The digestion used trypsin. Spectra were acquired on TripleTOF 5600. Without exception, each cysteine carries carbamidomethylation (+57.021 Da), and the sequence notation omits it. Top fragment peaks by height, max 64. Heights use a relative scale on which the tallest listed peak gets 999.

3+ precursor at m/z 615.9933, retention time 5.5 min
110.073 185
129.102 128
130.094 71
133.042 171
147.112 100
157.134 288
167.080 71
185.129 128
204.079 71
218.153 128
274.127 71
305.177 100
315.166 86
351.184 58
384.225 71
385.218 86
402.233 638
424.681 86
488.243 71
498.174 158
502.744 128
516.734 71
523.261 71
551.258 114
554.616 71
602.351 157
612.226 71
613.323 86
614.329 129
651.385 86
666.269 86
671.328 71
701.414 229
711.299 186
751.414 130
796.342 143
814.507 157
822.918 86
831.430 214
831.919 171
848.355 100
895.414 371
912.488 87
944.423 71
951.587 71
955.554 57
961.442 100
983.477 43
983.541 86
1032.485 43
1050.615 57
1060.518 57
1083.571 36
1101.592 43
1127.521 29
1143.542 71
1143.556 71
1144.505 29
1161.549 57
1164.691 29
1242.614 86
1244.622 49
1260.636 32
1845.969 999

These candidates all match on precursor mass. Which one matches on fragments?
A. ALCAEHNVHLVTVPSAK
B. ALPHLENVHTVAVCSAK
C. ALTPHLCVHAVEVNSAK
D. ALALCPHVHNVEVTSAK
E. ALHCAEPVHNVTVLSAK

Result: A, ALCAEHNVHLVTVPSAK.

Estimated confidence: secure, 99%
Fragment assignments:
ion	m/z
y1	147.112
y2	218.153
y3	305.177
y4	402.233
y6	602.351
y7	701.414
y8	814.507
y10	1050.615
y11	1164.691
y14²⁺	751.414
y15²⁺	831.430
y15³⁺	554.616
b2	185.129
b7	796.342
b8	895.414
b9	1032.485
b9²⁺	516.734
b11	1244.622
y1-H2O	129.102
y4-H2O	384.225
y15-NH3²⁺	822.918
b10-H2O	1127.521
a2	157.134
precursor	1845.969
CAEH internal	498.174
immonium H	110.073
immonium C(cam)	133.042